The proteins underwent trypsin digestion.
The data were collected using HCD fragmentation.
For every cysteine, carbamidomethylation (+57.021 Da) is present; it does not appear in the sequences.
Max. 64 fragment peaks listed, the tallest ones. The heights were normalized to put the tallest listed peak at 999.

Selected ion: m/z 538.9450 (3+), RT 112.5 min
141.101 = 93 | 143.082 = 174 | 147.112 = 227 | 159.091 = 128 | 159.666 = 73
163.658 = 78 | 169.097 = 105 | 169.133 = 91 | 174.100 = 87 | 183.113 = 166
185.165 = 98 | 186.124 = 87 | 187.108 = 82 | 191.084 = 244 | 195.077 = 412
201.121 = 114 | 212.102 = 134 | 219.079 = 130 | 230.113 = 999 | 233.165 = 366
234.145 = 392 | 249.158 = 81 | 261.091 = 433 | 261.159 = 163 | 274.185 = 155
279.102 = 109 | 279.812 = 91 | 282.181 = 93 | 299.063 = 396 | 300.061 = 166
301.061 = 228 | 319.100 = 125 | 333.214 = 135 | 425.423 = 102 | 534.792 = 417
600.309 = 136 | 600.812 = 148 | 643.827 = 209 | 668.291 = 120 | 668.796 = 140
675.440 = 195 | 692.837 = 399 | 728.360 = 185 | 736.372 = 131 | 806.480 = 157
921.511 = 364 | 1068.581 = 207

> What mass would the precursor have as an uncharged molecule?
With 1.00728 as the proton mass, (m/z − 1.00728) × 3 = 1613.813 Da.

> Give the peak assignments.
147.112 = y1 +K, 234.145 = y2 +S, 333.214 = y3 +V, 675.440 = y6 +TKL, 806.480 = y7 +M, 921.511 = y8 +D, 1068.581 = y9 +F, 534.792 = y9²⁺, 600.309 = y10²⁺ +M, 643.827 = y11²⁺ +S, 230.113 = b2 +TQ, 212.102 = b2-H2O, 600.812 = y10²⁺ isotope

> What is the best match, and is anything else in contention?
- TQVSMFDMTKLVSK [99%]

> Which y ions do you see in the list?
y1, y2, y3, y6, y7, y8, y9, y10 and y11.

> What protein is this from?
DM2 domain-containing protein (B9G79_12140, A0A1Z3N9W9, Bdellovibrio bacteriovorus), residues 123 to 136 (not unique: other genes encoding it, 1).

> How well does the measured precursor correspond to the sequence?
Calculated m/z: 538.9458; error: -1.6 ppm.